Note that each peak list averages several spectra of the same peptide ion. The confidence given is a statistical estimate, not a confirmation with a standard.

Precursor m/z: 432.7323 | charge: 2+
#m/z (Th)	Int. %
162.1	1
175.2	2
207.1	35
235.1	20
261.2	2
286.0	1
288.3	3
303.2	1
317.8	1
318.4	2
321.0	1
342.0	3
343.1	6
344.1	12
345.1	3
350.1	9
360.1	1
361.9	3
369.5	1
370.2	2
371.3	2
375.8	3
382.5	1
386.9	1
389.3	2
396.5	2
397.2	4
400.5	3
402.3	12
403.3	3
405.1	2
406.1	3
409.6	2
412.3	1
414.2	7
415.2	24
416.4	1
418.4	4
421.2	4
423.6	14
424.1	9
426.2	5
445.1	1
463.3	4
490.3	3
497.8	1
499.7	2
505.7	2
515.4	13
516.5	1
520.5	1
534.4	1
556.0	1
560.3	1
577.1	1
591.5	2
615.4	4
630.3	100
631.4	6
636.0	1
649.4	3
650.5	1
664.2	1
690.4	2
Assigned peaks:
y2: 288.3
y3: 402.3
y4: 515.4
y5: 630.3
b2: 235.1
b3: 350.1
b4: 463.3
a2: 207.1
precursor-18^2: 423.6
y3 M+1: 403.3
y4 M+1: 516.5
y5 M+1: 631.4
Peptide candidates:
* SFDLNLR, 0.99
PTMs: none
Molecular formula: C38H61N11O12
Theoretical neutral mass: 863.4501 Da
Matched intensity: 59%
Backbone bonds with an ion: 4 of 6
Source protein: Cleavage factor two protein 2 (cft2, O74740)
Stretches of unproven order: S1-F2, L6-R7

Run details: The biological material was derived from Schizosaccharomyces pombe. Peptides were fragmented with CID. MS2 resolution: low (0.5 m/z tolerance).